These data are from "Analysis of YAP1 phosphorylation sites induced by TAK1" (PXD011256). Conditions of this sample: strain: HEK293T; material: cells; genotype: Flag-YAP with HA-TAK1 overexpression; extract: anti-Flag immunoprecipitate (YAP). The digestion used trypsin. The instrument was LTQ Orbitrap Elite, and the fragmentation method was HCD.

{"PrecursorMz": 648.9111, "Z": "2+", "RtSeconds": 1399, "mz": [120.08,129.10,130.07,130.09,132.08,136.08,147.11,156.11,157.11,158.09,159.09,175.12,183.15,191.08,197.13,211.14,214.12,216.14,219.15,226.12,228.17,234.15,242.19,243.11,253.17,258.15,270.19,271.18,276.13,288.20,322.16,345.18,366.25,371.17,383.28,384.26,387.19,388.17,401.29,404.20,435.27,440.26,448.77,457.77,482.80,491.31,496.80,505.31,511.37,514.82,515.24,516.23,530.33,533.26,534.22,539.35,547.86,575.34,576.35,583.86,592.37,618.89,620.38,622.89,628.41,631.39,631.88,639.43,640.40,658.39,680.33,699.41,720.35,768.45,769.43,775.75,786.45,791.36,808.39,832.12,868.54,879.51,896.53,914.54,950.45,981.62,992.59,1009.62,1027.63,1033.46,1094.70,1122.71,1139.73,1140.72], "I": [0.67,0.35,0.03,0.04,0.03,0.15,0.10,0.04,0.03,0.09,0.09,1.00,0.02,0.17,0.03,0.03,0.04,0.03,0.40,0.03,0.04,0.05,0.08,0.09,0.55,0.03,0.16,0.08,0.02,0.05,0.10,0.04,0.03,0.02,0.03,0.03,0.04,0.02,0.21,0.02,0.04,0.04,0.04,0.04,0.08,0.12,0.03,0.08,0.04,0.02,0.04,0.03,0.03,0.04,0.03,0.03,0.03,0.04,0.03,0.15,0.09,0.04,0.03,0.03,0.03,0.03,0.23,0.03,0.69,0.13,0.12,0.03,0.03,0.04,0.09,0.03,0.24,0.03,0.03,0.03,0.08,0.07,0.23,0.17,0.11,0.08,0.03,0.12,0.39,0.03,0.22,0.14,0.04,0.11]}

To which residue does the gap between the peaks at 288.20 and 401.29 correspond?
Difference 113.09, in line with leucine or isoleucine (L/I) (residue mass 113.08).

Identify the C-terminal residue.
R, that is, arginine.

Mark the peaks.
  175.12 y1
  640.40 prec-NH3++
  253.17 b2-NH3
  1027.63 y8
  786.45 y6
  896.53 b7
  1094.70 a9
  401.29 y3
  914.54 y7
  270.19 b2
  583.86 y9-NH3++
  1122.71 b9
  658.39 y5
  1009.62 b8
  158.09 y1-NH3
  592.37 y9++
  769.43 y6-NH3
  271.18 y2-NH3
  868.54 a7
  981.62 a8
  505.31 b8++
  242.19 int(LK)
  879.51 b7-NH3
  288.20 y2
  440.26 b7-NH3++
  457.77 y7++
  768.45 y6-H2O
  448.77 b7++
  511.37 b4
  530.33 y4
  496.80 b8-NH3++
  384.26 y3-NH3
  639.43 b5
  157.11 y1-H2O
  992.59 b8-NH3
  383.28 b3
  366.25 b3-NH3

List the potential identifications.
  LRLKQQELLR 0.99

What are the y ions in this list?
y1, y2, y3, y4, y5, y6, y7, y8 and y9.

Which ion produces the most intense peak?
m/z 175.12: y1, the last residue (R), charge 1+.